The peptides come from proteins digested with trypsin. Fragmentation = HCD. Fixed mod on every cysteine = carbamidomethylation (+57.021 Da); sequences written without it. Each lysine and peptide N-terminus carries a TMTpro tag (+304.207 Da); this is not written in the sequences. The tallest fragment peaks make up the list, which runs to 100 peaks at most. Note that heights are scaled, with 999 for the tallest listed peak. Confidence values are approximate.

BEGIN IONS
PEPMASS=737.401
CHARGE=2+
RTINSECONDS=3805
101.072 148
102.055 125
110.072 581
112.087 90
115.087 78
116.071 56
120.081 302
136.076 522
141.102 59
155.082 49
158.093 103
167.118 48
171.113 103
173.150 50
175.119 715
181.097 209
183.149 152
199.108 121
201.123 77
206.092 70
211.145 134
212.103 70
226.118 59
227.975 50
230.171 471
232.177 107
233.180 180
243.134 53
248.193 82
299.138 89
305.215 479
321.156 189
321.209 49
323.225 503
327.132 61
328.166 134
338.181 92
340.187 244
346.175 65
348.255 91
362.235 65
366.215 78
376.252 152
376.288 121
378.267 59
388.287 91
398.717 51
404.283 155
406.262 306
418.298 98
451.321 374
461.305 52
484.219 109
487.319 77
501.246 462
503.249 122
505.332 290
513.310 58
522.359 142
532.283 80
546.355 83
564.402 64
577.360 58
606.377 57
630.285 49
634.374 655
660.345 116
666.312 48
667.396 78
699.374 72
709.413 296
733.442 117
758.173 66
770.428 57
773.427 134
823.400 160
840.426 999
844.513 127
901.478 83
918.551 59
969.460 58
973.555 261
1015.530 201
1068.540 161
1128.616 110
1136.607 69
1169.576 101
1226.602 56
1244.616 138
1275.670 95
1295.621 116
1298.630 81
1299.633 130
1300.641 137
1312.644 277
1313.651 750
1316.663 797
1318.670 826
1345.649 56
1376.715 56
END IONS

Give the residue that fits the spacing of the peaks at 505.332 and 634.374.
Gap: 129.042 | Match: glutamate (E) | Residue mass: 129.043

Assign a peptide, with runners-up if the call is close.
TVEPLEYYR, very high

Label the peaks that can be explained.
102.06 = immonium E; 112.09 = immonium R-NH3; 136.08 = immonium Y; 158.09 = y1-NH3; 175.12 = y1; 305.22 = cleaved tag; 321.16 = y2-NH3; 338.18 = y2; 340.19 = internal EPL; 378.27 = a1; 406.26 = b1; 484.22 = y3-NH3; 487.32 = b2-H2O; 501.25 = y3; 503.25 = internal PLEY; 505.33 = b2; 606.38 = a3; 630.29 = y4; 634.37 = b3; 666.31 = internal PLEYY; 823.40 = y6-NH3; 840.43 = y6; 844.51 = b5; 969.46 = y7; 973.56 = b6; 1068.54 = y8